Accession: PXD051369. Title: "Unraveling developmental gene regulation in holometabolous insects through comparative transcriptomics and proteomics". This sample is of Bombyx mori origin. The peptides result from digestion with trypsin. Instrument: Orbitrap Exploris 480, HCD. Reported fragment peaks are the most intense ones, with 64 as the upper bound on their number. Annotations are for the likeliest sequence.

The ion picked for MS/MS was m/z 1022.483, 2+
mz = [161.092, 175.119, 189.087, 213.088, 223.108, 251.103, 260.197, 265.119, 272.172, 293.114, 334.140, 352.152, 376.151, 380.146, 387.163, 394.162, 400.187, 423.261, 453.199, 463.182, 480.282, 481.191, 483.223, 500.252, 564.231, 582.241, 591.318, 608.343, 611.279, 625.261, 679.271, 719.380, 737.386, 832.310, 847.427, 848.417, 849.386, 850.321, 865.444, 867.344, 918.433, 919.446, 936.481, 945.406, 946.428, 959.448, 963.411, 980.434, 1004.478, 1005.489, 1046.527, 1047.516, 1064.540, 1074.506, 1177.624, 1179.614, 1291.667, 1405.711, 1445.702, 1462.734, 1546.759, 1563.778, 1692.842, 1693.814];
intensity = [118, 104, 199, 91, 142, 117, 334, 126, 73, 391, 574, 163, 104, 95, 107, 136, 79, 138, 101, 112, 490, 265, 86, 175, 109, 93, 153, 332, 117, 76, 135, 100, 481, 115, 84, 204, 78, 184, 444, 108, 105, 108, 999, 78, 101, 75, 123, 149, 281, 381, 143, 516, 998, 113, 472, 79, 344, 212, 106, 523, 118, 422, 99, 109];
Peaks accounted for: [(936.481, "y8"), (1064.540, "y9"), (334.140, "b3-H2O"), (1462.734, "y13"), (1047.516, "y9-NH3"), (480.282, "y4"), (737.386, "y6"), (1177.624, "y10"), (865.444, "y7"), (1563.778, "y14"), (293.114, "int YE"), (1291.667, "y11"), (260.197, "y2"), (608.343, "y5"), (481.191, "b4"), (1405.711, "y12"), (848.417, "y7-NH3"), (189.087, "b2"), (850.321, "b8-NH3"), (352.152, "b3"), (591.318, "y5-NH3"), (980.434, "b9"), (1046.527, "y9-H2O"), (223.108, "int SY-CO"), (423.261, "y3"), (394.162, "int YET"), (265.119, "int YE-CO"), (963.411, "b9-NH3"), (161.092, "a2"), (1546.759, "y14-NH3"), (251.103, "int SY"), (463.182, "b4-H2O"), (564.231, "b5-H2O"), (919.446, "y8-NH3"), (867.344, "b8"), (387.163, "int TGNN"), (1445.702, "y13-NH3"), (376.151, "int YET-H2O"), (453.199, "a4"), (719.380, "y6-H2O"), (380.146, "int SYE"), (582.241, "b5"), (847.427, "y7-H2O")]
First choice: TSYETGNNIQAQEQGYLK
Estimated confidence: confident
Modifications: none
Molecular formula: C87H134N24O33
Share of listed intensity explained: 82%
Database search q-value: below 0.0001
Protein's organism: Bombyx mori
Order taken from the database: T1-S2, L17-K18